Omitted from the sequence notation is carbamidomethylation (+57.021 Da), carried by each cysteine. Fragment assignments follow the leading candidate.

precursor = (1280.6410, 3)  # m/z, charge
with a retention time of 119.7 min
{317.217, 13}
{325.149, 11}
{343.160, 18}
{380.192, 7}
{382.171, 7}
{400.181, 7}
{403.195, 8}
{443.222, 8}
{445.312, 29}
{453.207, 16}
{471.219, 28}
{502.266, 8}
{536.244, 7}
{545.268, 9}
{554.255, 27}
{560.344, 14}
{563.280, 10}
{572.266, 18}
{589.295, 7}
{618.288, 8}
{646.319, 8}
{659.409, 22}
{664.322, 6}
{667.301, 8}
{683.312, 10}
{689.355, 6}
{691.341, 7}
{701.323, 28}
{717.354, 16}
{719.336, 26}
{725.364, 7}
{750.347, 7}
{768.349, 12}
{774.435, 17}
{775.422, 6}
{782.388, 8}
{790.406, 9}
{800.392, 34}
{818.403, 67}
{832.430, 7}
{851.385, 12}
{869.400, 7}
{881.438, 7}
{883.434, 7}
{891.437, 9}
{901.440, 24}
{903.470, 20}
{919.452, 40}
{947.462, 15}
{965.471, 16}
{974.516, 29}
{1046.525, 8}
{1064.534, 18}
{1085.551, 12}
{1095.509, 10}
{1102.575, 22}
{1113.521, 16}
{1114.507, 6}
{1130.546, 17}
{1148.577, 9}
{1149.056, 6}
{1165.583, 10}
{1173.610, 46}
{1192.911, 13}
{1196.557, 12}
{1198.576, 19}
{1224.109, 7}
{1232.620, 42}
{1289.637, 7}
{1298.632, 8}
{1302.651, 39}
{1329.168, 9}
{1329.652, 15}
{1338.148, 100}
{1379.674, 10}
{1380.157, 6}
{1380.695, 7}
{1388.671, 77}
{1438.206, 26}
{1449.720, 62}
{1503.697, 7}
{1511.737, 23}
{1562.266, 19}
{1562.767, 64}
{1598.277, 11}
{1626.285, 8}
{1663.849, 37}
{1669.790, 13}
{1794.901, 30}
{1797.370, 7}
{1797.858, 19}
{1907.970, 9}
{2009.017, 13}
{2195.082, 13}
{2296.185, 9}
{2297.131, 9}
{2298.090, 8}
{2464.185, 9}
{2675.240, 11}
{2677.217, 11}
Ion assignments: 317.217 = y3 | 445.312 = y4 | 560.344 = y5 | 659.409 = y6 | 774.435 = y7 | 903.470 = y8 | 974.516 = y9 | 1102.575 = y10 | 1173.610 = y11 | 1302.651 = y12 | 1449.720 = y13 | 725.364 = y13++ | 1663.849 = y15 | 832.430 = y15++ | 1794.901 = y16 | 1907.970 = y17 | 2009.017 = y18 | 2195.082 = y20 | 1148.577 = y21++ | 2464.185 = y23 | 1232.620 = y23++ | 1289.637 = y24++ | 1338.148 = y25++ | 1388.671 = y26++ | 1438.206 = y27++ | 1511.737 = y28++ | 1562.266 = y29++ | 1626.285 = y31++ | 1797.370 = y35++ | 502.266 = b5 | 589.295 = b6 | 646.319 = b7 | 717.354 = b8 | 818.403 = b9 | 965.471 = b10 | 1064.534 = b11 | 1165.583 = b12 | 1797.858 = b35++ | 1085.551 = y10-NH3 | 1224.109 = y23-NH3++ | 1329.168 = y25-H2O++ | 1329.652 = y25-NH3++ | 1379.674 = y26-H2O++ | 1380.157 = y26-NH3++ | 800.392 = b9-H2O | 947.462 = b10-H2O | 1046.525 = b11-H2O | 689.355 = a8 | 790.406 = a9 | 343.160 = int(PSAS) | 380.192 = int(PNPA) | 400.181 = int(EAQA) | 471.219 = int(PSASGA) | 1562.767 = y29++ iso1
Assignment: FVPSASGATFVTPNPATGETLMTLFEAQAEDVDKAVK (high, 99%)
Formula: C171H267N41O57S
Precursor error: +0.9 ppm
Bond coverage: 29 of 36
Protein match: Aldehyde dehydrogenase (BATR1942_08325, A0ABM5LXD2)
Position in protein: 28-64
Residues whose order the peaks leave open: F1-V2, P3-A5, P15-A16, G18-E19, T23-L24, V36-K37

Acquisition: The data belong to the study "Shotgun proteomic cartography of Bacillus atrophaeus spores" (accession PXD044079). Sample from Bacillus atrophaeus ATCC 9372. Experimental condition: strain: ATCC 9372; material: spores; extract: SDS-PAGE single band, trypsin digest. The protein sample was treated with trypsin for digestion. Spectrometer: Q Exactive HF.